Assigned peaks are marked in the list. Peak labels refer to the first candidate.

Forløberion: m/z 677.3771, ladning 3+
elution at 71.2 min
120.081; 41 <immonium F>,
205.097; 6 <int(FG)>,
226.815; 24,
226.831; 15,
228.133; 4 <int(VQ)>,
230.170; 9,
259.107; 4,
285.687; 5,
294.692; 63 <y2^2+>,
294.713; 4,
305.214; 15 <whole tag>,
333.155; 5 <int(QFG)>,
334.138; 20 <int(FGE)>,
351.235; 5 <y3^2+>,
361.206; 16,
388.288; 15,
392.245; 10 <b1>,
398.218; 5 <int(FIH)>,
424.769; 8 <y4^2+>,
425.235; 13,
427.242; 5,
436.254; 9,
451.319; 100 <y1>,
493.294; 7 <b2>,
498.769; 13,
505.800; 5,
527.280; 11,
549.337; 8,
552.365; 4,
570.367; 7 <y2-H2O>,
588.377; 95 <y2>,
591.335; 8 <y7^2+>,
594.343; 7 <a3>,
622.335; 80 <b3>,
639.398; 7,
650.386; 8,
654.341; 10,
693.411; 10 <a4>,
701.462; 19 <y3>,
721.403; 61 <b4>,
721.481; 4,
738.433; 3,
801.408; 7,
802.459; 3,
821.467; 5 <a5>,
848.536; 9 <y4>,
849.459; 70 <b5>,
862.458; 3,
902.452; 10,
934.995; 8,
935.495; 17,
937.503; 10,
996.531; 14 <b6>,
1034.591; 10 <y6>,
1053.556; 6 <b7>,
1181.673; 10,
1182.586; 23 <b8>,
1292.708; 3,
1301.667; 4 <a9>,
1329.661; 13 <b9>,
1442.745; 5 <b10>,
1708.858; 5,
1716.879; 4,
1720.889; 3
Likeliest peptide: (tmtpro)-STEVQFGEFIHK(tmtpro)
Assignment confidence: very high
Molecular formula: C81[13C]14H146N18[15N]4O26
Calculated monoisotopic mass: 2029.1130 Da
Intensity explained: 73%
Cleavages seen: 11 of 11
Organism: Bdellovibrio bacteriovorus
Stretches of unproven order: none

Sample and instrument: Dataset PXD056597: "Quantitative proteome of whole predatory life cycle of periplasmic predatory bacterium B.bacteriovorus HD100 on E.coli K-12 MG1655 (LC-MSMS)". The biological source of the sample is Bdellovibrio bacteriovorus HD100. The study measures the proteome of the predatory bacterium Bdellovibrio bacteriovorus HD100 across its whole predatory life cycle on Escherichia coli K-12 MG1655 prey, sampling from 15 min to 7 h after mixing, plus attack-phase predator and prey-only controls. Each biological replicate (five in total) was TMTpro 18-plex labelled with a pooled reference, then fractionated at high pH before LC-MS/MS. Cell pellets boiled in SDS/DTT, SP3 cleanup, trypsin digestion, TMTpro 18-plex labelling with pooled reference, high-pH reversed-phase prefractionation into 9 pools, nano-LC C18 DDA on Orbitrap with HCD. Recorded for this sample: strain: HD100 and K-12 MG1655; material: cell pellet; genotype: wild type; medium: Ca/HEPES buffer. The proteins were cleaved with trypsin. The mass spectrometer used for acquisition was Orbitrap Fusion Lumos.